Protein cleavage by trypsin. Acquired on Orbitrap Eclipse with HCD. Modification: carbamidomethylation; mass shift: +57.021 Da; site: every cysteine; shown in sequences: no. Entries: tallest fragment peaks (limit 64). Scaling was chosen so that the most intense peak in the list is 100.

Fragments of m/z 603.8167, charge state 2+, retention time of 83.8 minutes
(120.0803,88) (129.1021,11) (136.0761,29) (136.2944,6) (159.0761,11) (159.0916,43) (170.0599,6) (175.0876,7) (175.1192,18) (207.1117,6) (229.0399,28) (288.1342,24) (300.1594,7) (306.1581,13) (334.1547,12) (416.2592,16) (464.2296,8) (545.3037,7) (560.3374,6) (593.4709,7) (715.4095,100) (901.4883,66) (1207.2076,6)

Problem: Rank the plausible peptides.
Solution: {"ASFWLGELQR": 0.99}

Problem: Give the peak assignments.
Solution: y6 715.4095, immonium F 120.0803, y7 901.4883, immonium W 159.0916, b3-H2O 288.1342, y1 175.1192, y3 416.2592, int FW-CO 306.1581, int FW 334.1547, b2 159.0761, y4 545.3037

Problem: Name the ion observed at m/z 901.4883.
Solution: At m/z 901.4883 the ion is y7, which denotes the last 7 residues (WLGELQR), charge 1+.

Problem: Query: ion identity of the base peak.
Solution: It is y6 at m/z 715.4095: the last 6 residues (LGELQR), charge 1+.

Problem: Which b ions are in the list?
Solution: b2.